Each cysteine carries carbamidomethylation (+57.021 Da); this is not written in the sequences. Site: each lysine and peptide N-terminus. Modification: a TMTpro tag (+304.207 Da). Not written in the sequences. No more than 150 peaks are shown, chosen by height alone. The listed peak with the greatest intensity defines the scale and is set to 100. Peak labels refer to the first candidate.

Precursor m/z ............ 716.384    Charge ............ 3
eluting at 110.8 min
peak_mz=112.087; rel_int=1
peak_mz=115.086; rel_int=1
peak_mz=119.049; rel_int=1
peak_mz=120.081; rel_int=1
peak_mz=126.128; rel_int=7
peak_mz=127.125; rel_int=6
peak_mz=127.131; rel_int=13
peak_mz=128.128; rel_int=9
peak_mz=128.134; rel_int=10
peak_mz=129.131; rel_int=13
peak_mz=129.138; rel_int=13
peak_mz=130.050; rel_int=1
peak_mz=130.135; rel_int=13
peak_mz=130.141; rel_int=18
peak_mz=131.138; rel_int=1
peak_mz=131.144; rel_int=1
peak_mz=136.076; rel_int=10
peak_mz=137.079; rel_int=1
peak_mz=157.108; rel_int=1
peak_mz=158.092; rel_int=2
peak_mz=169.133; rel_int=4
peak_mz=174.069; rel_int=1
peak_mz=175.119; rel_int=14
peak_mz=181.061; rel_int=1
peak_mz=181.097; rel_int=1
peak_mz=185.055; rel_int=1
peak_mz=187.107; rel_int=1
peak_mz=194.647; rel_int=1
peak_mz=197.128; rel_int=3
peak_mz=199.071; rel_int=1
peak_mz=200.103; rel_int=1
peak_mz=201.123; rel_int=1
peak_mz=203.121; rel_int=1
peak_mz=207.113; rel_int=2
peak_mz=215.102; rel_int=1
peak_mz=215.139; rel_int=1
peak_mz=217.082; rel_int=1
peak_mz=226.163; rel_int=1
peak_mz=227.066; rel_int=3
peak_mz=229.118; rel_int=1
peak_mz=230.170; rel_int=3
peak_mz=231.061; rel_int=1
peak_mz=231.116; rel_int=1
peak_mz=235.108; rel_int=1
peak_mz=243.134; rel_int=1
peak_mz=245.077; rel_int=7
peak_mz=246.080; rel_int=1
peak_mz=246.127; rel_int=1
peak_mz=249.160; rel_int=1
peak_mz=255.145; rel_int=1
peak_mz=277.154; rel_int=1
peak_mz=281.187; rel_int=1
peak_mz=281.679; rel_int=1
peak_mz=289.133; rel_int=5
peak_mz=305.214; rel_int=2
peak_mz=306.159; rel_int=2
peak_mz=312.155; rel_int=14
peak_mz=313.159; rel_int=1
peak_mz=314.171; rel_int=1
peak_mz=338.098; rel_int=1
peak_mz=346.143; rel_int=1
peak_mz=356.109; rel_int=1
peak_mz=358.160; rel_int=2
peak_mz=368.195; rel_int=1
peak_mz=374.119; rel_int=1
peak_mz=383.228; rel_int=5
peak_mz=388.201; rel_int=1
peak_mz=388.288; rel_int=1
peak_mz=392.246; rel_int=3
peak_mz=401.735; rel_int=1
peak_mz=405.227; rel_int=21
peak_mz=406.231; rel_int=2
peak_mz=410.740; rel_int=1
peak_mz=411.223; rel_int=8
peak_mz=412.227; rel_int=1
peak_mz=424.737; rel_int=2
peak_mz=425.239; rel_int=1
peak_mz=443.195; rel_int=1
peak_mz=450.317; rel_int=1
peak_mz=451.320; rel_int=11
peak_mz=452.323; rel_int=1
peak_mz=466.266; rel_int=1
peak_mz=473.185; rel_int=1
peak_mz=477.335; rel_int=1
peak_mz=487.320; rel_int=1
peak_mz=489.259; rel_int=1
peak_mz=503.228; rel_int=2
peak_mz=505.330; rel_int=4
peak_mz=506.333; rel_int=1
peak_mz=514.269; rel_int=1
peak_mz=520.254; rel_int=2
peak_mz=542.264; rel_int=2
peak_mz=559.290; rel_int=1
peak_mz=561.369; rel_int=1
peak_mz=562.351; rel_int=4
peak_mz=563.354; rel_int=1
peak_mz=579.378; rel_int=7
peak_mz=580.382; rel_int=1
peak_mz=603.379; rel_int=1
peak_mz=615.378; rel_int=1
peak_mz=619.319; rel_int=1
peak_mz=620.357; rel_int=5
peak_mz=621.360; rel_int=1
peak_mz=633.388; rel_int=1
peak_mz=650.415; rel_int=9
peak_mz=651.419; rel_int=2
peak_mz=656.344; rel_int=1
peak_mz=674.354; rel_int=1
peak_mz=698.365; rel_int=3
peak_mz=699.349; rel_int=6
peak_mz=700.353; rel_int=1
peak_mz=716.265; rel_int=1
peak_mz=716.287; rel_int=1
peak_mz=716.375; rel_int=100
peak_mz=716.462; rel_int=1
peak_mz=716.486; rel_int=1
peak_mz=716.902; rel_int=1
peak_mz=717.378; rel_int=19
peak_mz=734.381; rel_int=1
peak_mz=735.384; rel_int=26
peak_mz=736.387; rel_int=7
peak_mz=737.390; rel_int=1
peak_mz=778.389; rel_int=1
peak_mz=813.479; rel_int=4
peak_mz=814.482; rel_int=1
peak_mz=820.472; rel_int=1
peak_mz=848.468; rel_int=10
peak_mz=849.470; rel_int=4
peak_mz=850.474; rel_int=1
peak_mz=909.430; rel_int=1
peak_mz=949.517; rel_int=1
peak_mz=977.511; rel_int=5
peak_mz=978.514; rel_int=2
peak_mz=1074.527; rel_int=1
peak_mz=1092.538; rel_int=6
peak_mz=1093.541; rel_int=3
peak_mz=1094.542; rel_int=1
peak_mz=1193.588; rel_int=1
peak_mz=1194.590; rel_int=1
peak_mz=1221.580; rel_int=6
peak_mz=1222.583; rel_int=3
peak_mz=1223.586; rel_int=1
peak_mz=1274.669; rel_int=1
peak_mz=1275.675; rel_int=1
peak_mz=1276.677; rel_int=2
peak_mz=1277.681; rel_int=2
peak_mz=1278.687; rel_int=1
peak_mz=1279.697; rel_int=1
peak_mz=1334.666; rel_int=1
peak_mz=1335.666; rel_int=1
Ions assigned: 451.32 y1 +K; 226.16 y1^2; 579.38 y2 +Q; 650.42 y3 +A; 813.48 y4 +Y; 392.25 b1 +S; 505.33 b2 +I; 620.36 b3 +D; 735.38 b4 +D; 848.47 b5 +L; 977.51 b6 +E; 1092.54 b7 +D; 1221.58 b8 +E; 1334.67 b9 +L; 561.37 y2-H2O; 562.35 y2-NH3; 281.68 y2-NH3^2; 633.39 y3-NH3; 698.37 y9-NH3^2; 487.32 b2-H2O; 1074.53 b7-H2O; 477.34 a2; 820.47 a5; 949.52 a6; 1193.59 a8; 200.10 AQ internal; 201.12 ID-CO internal; 207.11 YA-CO internal; 215.14 LE-CO internal; 217.08 ED-CO internal; 227.07 ED-H2O internal; 229.12 ID internal; 231.06 DD internal; 235.11 YA internal; 243.13 LE internal; 245.08 ED internal; 249.16 LY-CO internal; 277.15 LY internal; 356.11 EDE-H2O internal; 358.16 DLE internal; 374.12 EDE internal; 473.19 DDLE internal; 136.08 Y immonium; 305.21 cleaved tag; 126.13 tag reporter; 127.13 tag reporter; 127.13 tag reporter; 128.13 tag reporter; 128.13 tag reporter; 129.13 tag reporter; 129.14 tag reporter; 130.14 tag reporter; 130.14 tag reporter; 131.14 tag reporter; 131.14 tag reporter; 137.08 Y immonium iso1; 246.08 ED internal iso1; 452.32 y1 iso1; 506.33 b2 iso1; 563.35 y2-NH3 iso1; 580.38 y2 iso1; 621.36 b3 iso1; 651.42 y3 iso1; 736.39 b4 iso1; 737.39 b4 iso2; 814.48 y4 iso1; 849.47 b5 iso1; 850.47 b5 iso2; 978.51 b6 iso1; 1093.54 b7 iso1; 1094.54 b7 iso2; 1194.59 a8 iso1; 1222.58 b8 iso1; 1223.59 b8 iso2; 1335.67 b9 iso1
Possible sequences:
- SIDDLEDELYAQK, 99%
Calculated monoisotopic mass: 2146.1291 Da
Share of listed intensity explained: 52%
Bonds covered: 12 of 12
Taxon: Homo sapiens
Neutral mass: 2146.130 Da
Residues the ladder does not order: none

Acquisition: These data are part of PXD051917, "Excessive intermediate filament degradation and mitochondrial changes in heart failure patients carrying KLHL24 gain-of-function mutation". The sample material stems from Homo sapiens. The proteins were cleaved with trypsin. Data were collected with HCD fragmentation on Orbitrap Exploris 480.